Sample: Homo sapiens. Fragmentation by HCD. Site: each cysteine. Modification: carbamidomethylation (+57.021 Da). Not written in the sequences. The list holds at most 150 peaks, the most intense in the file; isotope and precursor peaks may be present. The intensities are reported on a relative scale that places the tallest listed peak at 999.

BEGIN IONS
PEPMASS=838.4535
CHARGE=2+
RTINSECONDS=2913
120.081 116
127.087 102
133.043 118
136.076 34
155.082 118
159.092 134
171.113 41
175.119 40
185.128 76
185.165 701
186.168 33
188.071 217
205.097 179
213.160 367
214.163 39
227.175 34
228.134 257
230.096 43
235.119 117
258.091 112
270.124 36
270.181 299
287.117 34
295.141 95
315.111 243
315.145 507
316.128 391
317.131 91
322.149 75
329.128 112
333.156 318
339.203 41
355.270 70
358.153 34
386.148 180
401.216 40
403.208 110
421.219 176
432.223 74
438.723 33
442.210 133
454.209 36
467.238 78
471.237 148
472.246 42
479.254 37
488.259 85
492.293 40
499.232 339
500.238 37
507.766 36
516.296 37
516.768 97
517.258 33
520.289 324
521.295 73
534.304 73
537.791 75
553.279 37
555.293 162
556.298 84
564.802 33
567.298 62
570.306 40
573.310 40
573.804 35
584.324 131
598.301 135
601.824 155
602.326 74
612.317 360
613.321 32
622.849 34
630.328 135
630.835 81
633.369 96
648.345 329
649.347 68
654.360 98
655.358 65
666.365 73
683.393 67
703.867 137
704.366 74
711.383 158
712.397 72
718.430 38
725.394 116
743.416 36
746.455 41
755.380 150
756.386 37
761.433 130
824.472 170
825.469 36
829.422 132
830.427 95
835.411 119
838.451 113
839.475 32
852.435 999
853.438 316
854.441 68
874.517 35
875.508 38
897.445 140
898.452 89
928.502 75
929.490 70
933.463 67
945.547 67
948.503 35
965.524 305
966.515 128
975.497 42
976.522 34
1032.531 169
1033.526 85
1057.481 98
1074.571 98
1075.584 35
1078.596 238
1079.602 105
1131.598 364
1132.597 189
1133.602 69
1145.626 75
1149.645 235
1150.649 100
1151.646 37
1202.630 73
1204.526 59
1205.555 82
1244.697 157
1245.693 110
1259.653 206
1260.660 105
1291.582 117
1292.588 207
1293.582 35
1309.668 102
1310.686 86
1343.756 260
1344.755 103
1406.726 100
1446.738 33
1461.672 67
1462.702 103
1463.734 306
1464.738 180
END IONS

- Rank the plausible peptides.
  VLGPCALLPHSVVQW - 99%

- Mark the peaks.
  [(852.44, "y7"), (185.17, "a2"), (315.15, "y2-H2O"), (316.13, "y2-NH3"), (213.16, "b2"), (648.35, "internal PHSVVQ"), (520.29, "internal PHSVV"), (333.16, "y2"), (853.44, "y7 M+1"), (1463.73, "y13"), (965.52, "y8"), (270.18, "b3"), (1343.76, "b13"), (228.13, "internal VQ"), (315.11, "internal GPC"), (1078.60, "y9"), (1149.65, "y10"), (386.15, "internal GPCA"), (1464.74, "y13 M+1"), (205.10, "y1"), (421.22, "internal PHSV"), (824.47, "b8"), (555.29, "internal PCALL"), (711.38, "b7"), (1244.70, "b12"), (755.38, "y6"), (703.87, "y12²⁺"), (598.30, "b6"), (159.09, "W immonium"), (442.21, "internal PCAL"), (835.41, "y7-NH3"), (133.04, "C(cam) immonium"), (155.08, "internal GP"), (235.12, "internal PH"), (838.45, "p²⁺"), (329.13, "internal PCA"), (258.09, "internal PC"), (1245.69, "b12 M+1"), (1079.60, "y9 M+1"), (1344.76, "b13 M+1"), (1309.67, "y11"), (127.09, "internal GP-CO"), (1150.65, "y10 M+1"), (1406.73, "y12"), (317.13, "y2-NH3 M+1"), (556.30, "internal PCALL M+1"), (185.13, "internal AL"), (1145.63, "b11"), (322.15, "internal PHS"), (704.37, "y12²⁺ M+1"), (432.22, "y3"), (521.30, "internal PHSVV M+1"), (854.44, "y7 M+2"), (649.35, "internal PHSVVQ M+1"), (683.39, "a7"), (230.10, "internal PC-CO"), (171.11, "internal LG"), (570.31, "a6"), (573.31, "b11²⁺"), (214.16, "b2 M+1"), (756.39, "y6 M+1"), (1151.65, "y10 M+2"), (825.47, "b8 M+1"), (948.50, "y8-NH3"), (227.18, "internal LL"), (622.85, "b12²⁺"), (1446.74, "y13-NH3"), (186.17, "a2 M+1")]

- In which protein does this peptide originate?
  NADH dehydrogenase [ubiquinone] 1 alpha subcomplex assembly factor 3 (NDUFAF3, Q9BU61), residues 75 to 89.

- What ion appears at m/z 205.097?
  m/z 205.097 is y1: the last residue (W), charge 1+.